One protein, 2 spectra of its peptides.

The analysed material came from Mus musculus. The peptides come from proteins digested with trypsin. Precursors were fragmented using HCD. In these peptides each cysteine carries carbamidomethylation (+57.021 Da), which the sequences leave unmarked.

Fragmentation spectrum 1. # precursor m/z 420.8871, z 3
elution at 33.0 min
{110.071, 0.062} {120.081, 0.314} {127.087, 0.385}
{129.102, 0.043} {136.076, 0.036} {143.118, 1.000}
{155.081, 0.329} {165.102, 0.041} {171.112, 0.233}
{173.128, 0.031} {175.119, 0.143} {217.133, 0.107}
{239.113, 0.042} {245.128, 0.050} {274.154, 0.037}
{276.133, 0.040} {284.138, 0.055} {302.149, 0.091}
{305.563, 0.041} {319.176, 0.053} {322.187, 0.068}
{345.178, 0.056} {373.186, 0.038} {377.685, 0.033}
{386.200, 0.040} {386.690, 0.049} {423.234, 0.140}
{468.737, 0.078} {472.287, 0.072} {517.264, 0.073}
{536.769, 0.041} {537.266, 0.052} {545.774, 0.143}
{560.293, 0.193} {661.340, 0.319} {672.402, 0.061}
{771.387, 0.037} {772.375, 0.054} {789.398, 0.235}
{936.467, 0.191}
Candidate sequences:
1) AVGPFQTHTFR (confidence 0.99)
Peak annotations:
{110.071, 0.062}(imm H) {120.081, 0.314}(imm F) {127.087, 0.385}(int(GP-CO))
{129.102, 0.043}(?) {136.076, 0.036}(?) {143.118, 1.000}(a2+)
{155.081, 0.329}(int(GP)) {165.102, 0.041}(?) {171.112, 0.233}(b2+)
{173.128, 0.031}(?) {175.119, 0.143}(y1+) {217.133, 0.107}(int(PF-CO))
{239.113, 0.042}(int(TH)) {245.128, 0.050}(int(PF)) {274.154, 0.037}(?)
{276.133, 0.040}(int(FQ)) {284.138, 0.055}(?) {302.149, 0.091}(int(GPF))
{305.563, 0.041}(?) {319.176, 0.053}(?) {322.187, 0.068}(y2+)
{345.178, 0.056}(y8+++) {373.186, 0.038}(int(PFQ)) {377.685, 0.033}(?)
{386.200, 0.040}(y6-H2O++) {386.690, 0.049}(y6-NH3++) {423.234, 0.140}(y3+)
{468.737, 0.078}(y7++) {472.287, 0.072}(?) {517.264, 0.073}(y8++)
{536.769, 0.041}(y9-H2O++) {537.266, 0.052}(y9-NH3++) {545.774, 0.143}(y9++)
{560.293, 0.193}(y4+) {661.340, 0.319}(y5+) {672.402, 0.061}(?)
{771.387, 0.037}(y6-H2O+) {772.375, 0.054}(y6-NH3+) {789.398, 0.235}(y6+)
{936.467, 0.191}(y7+)

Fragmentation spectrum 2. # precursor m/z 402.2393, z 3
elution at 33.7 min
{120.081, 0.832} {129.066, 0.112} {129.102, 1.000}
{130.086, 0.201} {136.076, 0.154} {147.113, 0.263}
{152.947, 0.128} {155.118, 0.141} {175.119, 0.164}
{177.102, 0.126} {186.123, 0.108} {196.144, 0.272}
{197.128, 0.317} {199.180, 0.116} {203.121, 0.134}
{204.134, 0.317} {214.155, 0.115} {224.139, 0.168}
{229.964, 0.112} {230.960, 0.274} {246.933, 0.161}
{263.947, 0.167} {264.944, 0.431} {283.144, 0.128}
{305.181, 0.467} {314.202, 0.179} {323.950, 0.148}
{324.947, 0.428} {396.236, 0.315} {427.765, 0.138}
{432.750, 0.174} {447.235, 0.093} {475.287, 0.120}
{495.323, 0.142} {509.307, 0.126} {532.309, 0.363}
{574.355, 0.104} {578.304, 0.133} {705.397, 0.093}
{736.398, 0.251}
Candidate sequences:
1) QIVKGFGGLTGK (confidence 0.99)
Peak annotations:
{120.081, 0.832}(imm F) {129.066, 0.112}(?) {129.102, 1.000}(y1-H2O+)
{130.086, 0.201}(y1-NH3+) {136.076, 0.154}(?) {147.113, 0.263}(y1+)
{152.947, 0.128}(?) {155.118, 0.141}(?) {175.119, 0.164}(?)
{177.102, 0.126}(?) {186.123, 0.108}(y2-H2O+) {196.144, 0.272}(?)
{197.128, 0.317}(?) {199.180, 0.116}(?) {203.121, 0.134}(?)
{204.134, 0.317}(y2+) {214.155, 0.115}(a2+) {224.139, 0.168}(b2-H2O+)
{229.964, 0.112}(?) {230.960, 0.274}(?) {246.933, 0.161}(?)
{263.947, 0.167}(?) {264.944, 0.431}(?) {283.144, 0.128}(?)
{305.181, 0.467}(y3+) {314.202, 0.179}(?) {323.950, 0.148}(?)
{324.947, 0.428}(?) {396.236, 0.315}(precursor-H2O+++) {427.765, 0.138}(?)
{432.750, 0.174}(y9++) {447.235, 0.093}(?) {475.287, 0.120}(y5+)
{495.323, 0.142}(?) {509.307, 0.126}(b5-NH3+) {532.309, 0.363}(y6+)
{574.355, 0.104}(?) {578.304, 0.133}(?) {705.397, 0.093}(?)
{736.398, 0.251}(y8+)

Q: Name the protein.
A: Proteoglycan 4 (Prg4, Q9JM99).

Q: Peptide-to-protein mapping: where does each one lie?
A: QIVKGFGGLTGK (880-891), AVGPFQTHTFR (956-966).

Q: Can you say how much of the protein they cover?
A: They cover 23 of 1054 residues (2%).